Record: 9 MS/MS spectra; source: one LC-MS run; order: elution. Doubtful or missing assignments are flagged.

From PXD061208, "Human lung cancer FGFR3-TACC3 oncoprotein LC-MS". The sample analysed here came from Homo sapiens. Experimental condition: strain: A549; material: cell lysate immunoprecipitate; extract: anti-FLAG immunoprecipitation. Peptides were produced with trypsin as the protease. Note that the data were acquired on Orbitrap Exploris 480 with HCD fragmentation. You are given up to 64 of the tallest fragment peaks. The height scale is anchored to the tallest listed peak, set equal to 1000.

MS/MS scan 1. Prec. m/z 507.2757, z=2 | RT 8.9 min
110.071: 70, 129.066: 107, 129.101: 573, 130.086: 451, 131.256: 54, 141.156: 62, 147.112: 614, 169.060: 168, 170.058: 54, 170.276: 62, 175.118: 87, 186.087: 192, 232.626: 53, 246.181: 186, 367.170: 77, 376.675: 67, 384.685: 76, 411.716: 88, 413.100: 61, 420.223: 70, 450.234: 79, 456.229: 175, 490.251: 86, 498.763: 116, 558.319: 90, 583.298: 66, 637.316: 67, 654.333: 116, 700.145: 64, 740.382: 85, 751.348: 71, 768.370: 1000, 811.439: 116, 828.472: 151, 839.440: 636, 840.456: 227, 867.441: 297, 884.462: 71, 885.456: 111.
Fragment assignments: 768.370 b7, 839.440 a8, 147.112 y1, 129.101 y1-18, 130.086 y1-17, 867.441 b8, 186.087 b2, 246.181 y2, 456.229 b4, 169.060 b2-17, 828.472 y7, 811.439 y7-17, 498.763 prec-17^2, 654.333 b6, 558.319 y5, 384.685 b7^2, 751.348 b7-17
Ranking:
* GQNRPTNVK (confidence 0.99)
Formula: C41H72N16O14
Bond coverage: 5 of 8
Protein's organism: Homo sapiens
Measured neutral mass: 1012.537 Da

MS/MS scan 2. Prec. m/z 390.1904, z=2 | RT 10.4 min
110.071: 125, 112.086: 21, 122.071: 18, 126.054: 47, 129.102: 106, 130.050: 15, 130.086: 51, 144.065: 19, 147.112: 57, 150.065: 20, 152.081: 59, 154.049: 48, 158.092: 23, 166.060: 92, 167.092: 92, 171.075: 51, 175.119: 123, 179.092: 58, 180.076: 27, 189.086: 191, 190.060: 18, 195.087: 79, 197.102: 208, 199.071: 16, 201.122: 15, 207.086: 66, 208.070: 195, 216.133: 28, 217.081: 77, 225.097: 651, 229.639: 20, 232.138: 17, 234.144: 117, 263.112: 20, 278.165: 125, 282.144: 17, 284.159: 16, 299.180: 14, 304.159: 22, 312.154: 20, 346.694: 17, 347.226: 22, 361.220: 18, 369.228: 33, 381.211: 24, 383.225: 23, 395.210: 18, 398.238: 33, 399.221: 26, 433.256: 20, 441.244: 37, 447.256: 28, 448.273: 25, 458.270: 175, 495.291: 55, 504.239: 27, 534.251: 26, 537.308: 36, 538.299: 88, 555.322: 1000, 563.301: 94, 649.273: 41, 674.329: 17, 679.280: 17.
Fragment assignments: 189.086 a2, 234.144 y2, 129.102 y1-18, 563.301 y5, 217.081 b2, 147.112 y1, 130.086 y1-17, 216.133 y2-18, 448.273 y4, 347.226 y3, 674.329 y6-18, 199.071 b2-18
Ranking:
* SEDTISK (confidence 0.90)
Formula: C31H54N8O15
Bond coverage: 5 of 6
Measured neutral mass: 778.366 Da

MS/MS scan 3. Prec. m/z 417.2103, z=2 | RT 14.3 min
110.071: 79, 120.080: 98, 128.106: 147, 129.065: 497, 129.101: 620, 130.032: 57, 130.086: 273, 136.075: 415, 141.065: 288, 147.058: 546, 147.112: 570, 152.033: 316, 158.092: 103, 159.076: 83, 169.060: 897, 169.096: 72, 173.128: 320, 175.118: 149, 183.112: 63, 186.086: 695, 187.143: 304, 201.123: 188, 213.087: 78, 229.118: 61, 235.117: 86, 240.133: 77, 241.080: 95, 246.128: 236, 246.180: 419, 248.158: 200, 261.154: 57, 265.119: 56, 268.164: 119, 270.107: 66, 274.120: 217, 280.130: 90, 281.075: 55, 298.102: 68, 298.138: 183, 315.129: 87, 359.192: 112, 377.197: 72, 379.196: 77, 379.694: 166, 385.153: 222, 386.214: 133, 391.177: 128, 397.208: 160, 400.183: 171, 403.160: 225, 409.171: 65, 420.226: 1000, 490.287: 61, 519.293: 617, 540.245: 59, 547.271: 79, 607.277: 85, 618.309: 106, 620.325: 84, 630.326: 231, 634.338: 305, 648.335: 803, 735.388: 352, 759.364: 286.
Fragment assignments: 420.226 y3, 169.060 b2-17, 648.335 y5, 186.086 b2, 129.101 y1-18, 519.293 y4, 147.112 y1, 246.180 y2, 759.364 y6-17, 130.086 y1-17, 246.128 int(VC[+71.0371]-28), 630.326 y5-18, 403.160 int(EVC[+71.0371]), 385.153 int(EVC[+71.0371]-18), 274.120 int(VC[+71.0371]), 201.123 int(EV-28), 379.694 y6-18^2, 158.092 a2, 315.129 b3, 298.102 b3-17, 229.118 int(EV)
Ranking:
* GQEVC[+71.0371]VK (confidence 0.90)
Protein's organism: Homo sapiens
Measured neutral mass: 832.406 Da

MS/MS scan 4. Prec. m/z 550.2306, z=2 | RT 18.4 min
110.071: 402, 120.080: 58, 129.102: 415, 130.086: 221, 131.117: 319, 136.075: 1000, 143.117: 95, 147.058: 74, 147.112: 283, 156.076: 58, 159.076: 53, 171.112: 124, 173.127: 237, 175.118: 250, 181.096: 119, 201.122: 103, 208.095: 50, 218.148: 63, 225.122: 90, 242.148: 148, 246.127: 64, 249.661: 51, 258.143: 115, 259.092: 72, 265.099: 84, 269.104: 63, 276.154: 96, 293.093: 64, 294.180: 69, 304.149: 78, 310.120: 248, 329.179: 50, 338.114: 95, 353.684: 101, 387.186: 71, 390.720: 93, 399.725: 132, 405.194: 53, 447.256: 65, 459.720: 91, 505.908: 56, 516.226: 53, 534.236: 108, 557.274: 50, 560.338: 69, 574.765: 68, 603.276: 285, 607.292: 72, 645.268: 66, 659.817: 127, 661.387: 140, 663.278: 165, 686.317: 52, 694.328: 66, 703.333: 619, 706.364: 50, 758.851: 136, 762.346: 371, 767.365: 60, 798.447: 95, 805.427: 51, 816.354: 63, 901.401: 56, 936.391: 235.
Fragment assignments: 136.075 imm. Y, 129.102 y1-18, 762.346 y6, 147.112 y1, 310.120 a2, 936.391 y7, 130.086 y1-17, 663.278 y5, 258.143 y2-18, 534.236 y4, 276.154 y2, 338.114 b2, 387.186 y3-18, 645.268 y5-18, 516.226 y4-18, 405.194 y3
Ranking:
* YC[+71.0371]VEEEEK (confidence 0.90)
Protein's organism: Homo sapiens
Measured neutral mass: 1098.447 Da

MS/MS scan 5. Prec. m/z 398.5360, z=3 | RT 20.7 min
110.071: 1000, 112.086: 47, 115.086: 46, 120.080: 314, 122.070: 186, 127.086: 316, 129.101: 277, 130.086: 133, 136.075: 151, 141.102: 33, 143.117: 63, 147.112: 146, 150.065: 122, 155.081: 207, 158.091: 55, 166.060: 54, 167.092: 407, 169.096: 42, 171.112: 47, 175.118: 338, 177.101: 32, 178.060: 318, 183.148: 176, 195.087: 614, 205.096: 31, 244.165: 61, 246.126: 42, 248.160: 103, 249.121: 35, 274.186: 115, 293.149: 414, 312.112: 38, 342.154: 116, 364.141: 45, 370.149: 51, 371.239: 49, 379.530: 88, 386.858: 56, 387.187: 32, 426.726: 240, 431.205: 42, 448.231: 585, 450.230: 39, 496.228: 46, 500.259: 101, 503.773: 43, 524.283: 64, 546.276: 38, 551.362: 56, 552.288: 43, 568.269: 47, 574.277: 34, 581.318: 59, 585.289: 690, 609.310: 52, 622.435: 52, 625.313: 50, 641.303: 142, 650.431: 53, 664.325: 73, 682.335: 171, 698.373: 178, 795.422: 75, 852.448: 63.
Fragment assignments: 110.071 imm. H, 585.289 y4, 195.087 b2, 448.231 y3, 293.149 y4^2, 167.092 a2, 175.118 y1, 127.086 int(GP-28), 120.080 imm. F, 426.726 y7^2, 155.081 int(GP), 698.373 y5, 342.154 b3, 274.186 y2, 500.259 y8^2, 379.530 y9^3, 795.422 y6, 852.448 y7, 581.318 a6, 158.091 y1-17, 609.310 b6, 112.086 imm. R-17, 496.228 b5, 431.205 y3-17, 312.112 int(HC[+71.0371]), 177.101 int(FG-28), 205.096 int(FG)
Ranking:
* GHFGPIHC[+71.0371]VR (confidence 0.90)
Protein's organism: Homo sapiens
Measured neutral mass: 1192.586 Da

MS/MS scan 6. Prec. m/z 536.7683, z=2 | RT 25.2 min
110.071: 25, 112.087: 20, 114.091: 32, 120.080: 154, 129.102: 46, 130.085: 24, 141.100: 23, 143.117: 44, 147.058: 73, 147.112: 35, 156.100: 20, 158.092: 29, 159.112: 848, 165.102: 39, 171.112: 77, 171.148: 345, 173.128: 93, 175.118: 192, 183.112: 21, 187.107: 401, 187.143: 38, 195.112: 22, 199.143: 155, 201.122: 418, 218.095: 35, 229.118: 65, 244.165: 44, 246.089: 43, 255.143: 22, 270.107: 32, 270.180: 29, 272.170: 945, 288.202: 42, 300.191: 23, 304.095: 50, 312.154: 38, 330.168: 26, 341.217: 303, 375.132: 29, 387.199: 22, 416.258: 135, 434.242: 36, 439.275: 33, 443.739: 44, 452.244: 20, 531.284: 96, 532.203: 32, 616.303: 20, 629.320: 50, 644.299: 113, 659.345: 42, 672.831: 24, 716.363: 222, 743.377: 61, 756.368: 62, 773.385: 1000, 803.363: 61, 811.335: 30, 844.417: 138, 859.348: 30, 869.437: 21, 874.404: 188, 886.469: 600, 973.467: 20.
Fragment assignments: 201.122 a2, 341.217 y3, 844.417 y7, 644.299 y5, 229.118 b2, 743.377 y6, 129.102 y1-18, 244.165 y2, 312.154 b3-18, 147.112 y1, 330.168 b3, 130.085 y1-17, 452.244 y4-18
Ranking:
* DITVC[+71.0371]EPPK (confidence 0.45)
* DLTVC[+71.0371]EPPK (confidence 0.45)
Measured neutral mass: 1071.522 Da
Looks chimeric with: SVLGGQDQLR (2+, m/z 536.79): 175.118 y1, 187.107 b2, 288.202 y2, 300.191 b3, 416.258 y3, 531.284 y4, 659.345 y5, 716.363 y6, 773.385 y7, 886.469 y8

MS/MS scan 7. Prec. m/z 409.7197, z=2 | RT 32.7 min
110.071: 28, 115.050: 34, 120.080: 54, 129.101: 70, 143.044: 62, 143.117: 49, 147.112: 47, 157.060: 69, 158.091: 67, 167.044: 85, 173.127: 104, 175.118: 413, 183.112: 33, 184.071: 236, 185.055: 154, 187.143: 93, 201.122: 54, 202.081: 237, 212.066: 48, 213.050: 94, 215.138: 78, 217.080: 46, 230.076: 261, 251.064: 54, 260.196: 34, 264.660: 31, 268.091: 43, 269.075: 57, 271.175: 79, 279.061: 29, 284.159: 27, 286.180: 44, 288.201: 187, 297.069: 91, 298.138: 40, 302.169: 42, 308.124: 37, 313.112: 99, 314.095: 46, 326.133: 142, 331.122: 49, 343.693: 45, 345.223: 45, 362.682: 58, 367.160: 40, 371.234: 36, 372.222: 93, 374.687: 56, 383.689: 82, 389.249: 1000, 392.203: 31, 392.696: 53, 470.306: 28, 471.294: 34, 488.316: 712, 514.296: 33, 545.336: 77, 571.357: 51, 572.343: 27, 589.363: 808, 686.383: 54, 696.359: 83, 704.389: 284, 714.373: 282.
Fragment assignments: 389.249 y3, 589.363 y5, 488.316 y4, 175.118 y1, 704.389 y6, 230.076 b2, 202.081 a2, 288.201 y2, 173.127 int(TV-28), 313.112 b3-18, 213.050 b2-17, 187.143 int(TI-28), 372.222 y3-17, 271.175 y2-17, 215.138 int(TI), 158.091 y1-17, 201.122 int(TV), 686.383 y6-18, 571.357 y5-18, 331.122 b3, 212.066 b2-18, 217.080 int(DT), 314.095 b3-17, 343.693 y6-18^2, 286.180 y5-18^2, 302.169 int(TVT), 371.234 y3-18, 471.294 y4-17, 183.112 int(TV-18), 470.306 y4-18, 284.159 int(TVT-18)
Ranking:
* NDTVTIR (confidence 0.99)
Formula: C33H59N11O13
Bond coverage: 6 of 6
Protein's organism: Homo sapiens
Measured neutral mass: 817.425 Da

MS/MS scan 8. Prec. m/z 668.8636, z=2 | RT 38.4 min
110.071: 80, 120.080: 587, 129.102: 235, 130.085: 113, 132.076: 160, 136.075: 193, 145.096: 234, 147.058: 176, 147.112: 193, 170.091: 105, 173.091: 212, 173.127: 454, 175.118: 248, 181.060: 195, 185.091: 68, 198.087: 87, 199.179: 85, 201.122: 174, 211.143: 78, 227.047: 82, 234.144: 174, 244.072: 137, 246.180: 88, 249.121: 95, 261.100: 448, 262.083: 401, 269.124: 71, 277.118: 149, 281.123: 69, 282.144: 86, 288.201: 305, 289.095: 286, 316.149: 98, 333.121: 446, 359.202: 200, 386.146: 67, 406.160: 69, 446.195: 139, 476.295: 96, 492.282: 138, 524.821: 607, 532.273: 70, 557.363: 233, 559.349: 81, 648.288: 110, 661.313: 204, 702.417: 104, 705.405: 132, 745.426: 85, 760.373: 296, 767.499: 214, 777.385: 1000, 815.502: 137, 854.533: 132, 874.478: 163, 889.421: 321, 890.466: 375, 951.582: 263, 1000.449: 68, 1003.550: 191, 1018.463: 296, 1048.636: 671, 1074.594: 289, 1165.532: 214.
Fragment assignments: 1048.636 y10, 524.821 y10^2, 261.100 a2, 289.095 b2, 951.582 y9, 129.102 y1-18, 557.363 y5, 767.499 y7, 147.112 y1, 234.144 y2, 492.282 int(PPSPL), 854.533 y8, 130.085 y1-17, 476.295 y9^2, 282.144 int(PPS), 386.146 b3
Ranking:
* NC[+71.0371]PPSPLPLISK (confidence 0.90)
Protein's organism: Homo sapiens
Measured neutral mass: 1335.713 Da

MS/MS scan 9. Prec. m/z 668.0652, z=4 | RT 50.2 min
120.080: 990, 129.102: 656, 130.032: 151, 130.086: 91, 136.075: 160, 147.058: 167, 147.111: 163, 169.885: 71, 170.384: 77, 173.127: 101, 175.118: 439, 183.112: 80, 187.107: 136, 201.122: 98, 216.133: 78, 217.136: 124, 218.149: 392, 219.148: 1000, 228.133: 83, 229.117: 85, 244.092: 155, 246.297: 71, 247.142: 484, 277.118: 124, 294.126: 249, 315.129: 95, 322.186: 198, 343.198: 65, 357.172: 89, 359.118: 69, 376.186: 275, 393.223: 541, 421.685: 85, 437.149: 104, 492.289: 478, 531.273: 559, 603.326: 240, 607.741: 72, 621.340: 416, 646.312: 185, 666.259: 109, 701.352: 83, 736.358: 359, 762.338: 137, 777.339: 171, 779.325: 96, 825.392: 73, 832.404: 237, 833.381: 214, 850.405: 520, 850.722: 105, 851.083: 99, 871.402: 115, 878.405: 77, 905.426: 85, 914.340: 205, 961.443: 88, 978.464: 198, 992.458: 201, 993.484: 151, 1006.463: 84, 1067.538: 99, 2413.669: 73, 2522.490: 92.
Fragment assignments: 120.080 imm. F, 129.102 y1-18, 531.273 y5, 850.405 a7, 218.149 y2, 294.126 a2, 832.404 y15^2, 992.458 y9, 978.464 a8, 646.312 y6, 777.339 y7, 147.058 a1, 147.111 y1, 437.149 b3, 1067.538 y19^2, 201.122 y2-17, 779.325 b6, 315.129 int(QDA), 130.086 y1-17, 357.172 int(LQD), 905.426 y8, 1006.463 b8, 878.405 b7, 343.198 int(DVK)
Ranking:
* C[+71.0371]FDVKDVQMLQDAISKMDPTDAK (confidence 0.90)
Protein's organism: Homo sapiens
Measured neutral mass: 2668.232 Da